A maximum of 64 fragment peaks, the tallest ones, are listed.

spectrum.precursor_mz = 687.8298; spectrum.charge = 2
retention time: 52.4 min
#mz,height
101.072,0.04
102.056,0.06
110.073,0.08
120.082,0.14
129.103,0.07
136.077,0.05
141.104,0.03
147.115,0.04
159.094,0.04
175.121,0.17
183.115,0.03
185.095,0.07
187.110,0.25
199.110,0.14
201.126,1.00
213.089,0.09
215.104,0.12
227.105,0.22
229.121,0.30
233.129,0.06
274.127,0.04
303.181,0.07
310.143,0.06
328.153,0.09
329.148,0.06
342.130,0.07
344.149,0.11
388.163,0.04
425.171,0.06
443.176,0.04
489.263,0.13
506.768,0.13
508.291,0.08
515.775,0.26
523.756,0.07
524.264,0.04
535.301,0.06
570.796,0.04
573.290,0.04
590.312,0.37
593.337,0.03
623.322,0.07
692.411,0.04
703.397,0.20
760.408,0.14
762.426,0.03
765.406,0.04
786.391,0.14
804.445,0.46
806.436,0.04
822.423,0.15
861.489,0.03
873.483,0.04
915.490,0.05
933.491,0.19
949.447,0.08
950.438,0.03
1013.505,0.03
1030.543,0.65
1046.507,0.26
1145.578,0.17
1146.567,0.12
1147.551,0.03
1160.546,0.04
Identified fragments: 120.082 = immonium F, 136.077 = immonium Y, 175.121 = y1+, 187.110 = a2+, 215.104 = b2+, 329.148 = b3+, 508.291 = y4+, 523.756 = y8++, 623.322 = y5+, 786.391 = y6+, 949.447 = y7+, 1046.507 = y8+, 1160.546 = y9+
Candidate sequences:
- DVNPYYDSFVR (99%)
Calculated mass: 1373.6252 Da
Bonds covered: 7 of 10
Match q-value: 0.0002
Residues whose order the peaks leave open: D1-V2, S8-V10

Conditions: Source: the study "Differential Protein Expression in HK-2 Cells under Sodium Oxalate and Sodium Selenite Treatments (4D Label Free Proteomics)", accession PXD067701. organism=Homo sapiens. Experimental condition: strain: HK-2; material: cells; treatment: sodium oxalate. Digested with trypsin. The peptide ions were fragmented by HCD; the mass spectrometer was Q Exactive.